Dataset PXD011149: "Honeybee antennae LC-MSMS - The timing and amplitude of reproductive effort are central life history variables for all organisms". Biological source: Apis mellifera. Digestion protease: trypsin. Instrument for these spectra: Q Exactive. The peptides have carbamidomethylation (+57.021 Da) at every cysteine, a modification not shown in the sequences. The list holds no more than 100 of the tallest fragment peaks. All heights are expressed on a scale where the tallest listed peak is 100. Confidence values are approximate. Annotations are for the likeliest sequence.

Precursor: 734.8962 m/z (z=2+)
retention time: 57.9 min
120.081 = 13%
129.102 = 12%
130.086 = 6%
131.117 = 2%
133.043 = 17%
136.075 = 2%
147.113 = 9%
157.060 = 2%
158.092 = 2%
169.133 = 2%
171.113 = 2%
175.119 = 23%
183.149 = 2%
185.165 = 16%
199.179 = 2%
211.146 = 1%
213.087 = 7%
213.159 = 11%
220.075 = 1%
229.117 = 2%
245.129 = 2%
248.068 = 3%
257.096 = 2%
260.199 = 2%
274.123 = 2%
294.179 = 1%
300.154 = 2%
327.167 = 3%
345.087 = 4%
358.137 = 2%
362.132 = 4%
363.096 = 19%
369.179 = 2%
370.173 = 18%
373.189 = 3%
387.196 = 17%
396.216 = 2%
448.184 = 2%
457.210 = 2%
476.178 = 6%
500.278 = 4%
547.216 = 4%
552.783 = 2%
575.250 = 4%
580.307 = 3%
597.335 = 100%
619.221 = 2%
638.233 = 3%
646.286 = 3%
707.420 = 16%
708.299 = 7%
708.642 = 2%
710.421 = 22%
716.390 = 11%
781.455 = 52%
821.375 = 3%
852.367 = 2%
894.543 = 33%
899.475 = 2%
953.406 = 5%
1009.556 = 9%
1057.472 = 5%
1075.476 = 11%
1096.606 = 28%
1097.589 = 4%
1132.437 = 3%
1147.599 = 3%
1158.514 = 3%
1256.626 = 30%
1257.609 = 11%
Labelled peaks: 175.12 is y1 | 387.20 is y3 | 500.28 is y4 | 597.34 is y5 | 710.42 is y6 | 781.46 is y7 | 894.54 is y8 | 1009.56 is y9 | 1096.61 is y10 | 1256.63 is y11 | 213.16 is b2 | 373.19 is b3 | 575.25 is b5 | 158.09 is y1-NH3 | 370.17 is y3-NH3 | 580.31 is y5-NH3 | 185.17 is a2 | 183.15 is IP-CO internal | 211.15 is IP internal | 213.09 is PD internal | 220.08 is CS-CO internal | 229.12 is DI internal | 248.07 is CS internal | 274.12 is LC internal | 300.15 is DIA internal | 345.09 is CSD-H2O internal | 363.10 is CSD internal | 476.18 is LCSD internal | 133.04 is immonium C(cam)
Suggested sequence: VLCSDIAIPLPDR - 99%
Molecular formula: C64H109N17O20S | Theoretical neutral mass: 1467.7756 Da | Precursor error: +1.6 ppm | Share of listed intensity explained: 71% | Bonds covered: 10 of 12 | From protein: Alpha-tocopherol transfer protein isoform X1 (727007, A0A7M7FZI2) | Organism: Apis mellifera | Observed mass: 1467.778 Da | Residues whose order the peaks leave open: V1-L2, P11-D12